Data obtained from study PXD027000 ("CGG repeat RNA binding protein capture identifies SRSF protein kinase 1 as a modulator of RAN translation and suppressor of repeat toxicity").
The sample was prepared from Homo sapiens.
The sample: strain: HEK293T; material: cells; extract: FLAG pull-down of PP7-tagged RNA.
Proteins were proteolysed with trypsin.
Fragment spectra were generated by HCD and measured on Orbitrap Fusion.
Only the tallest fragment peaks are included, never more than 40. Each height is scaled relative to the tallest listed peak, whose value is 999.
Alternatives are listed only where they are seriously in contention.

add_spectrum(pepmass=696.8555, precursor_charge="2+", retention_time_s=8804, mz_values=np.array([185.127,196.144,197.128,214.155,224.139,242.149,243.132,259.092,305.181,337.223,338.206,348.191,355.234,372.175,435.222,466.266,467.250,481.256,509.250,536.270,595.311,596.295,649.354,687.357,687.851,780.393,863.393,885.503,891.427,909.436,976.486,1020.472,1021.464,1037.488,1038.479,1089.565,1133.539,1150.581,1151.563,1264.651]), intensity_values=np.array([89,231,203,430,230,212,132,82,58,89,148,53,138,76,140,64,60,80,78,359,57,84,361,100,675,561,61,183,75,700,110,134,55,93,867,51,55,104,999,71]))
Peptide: QLLEEMLTSYR[+10.0083], confident
Error: -2.1 ppm
Cleavages seen: 10 of 10
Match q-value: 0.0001
Protein match: Protein phosphatase 1B (PPM1B, O75688)
Residues: 409-419
Species: Homo sapiens
Precursor neutral mass: 1391.696 Da
Peak annotations: 185.127 is y1, 348.191 is y2, 435.222 is y3, 536.270 is y4, 649.354 is y5, 780.393 is y6, 909.436 is y7, 1038.479 is y8, 1151.563 is y9, 1264.651 is y10, 242.149 is b2, 355.234 is b3, 891.427 is y7-H2O, 1020.472 is y8-H2O, 224.139 is b2-H2O, 337.223 is b3-H2O, 338.206 is b3-NH3, 466.266 is b4-H2O, 467.250 is b4-NH3, 595.311 is b5-H2O, 596.295 is b5-NH3, 214.155 is a2, 687.851 is p-H2O^2, 243.132 is internal-LE, 259.092 is internal-EE, 372.175 is internal-LEE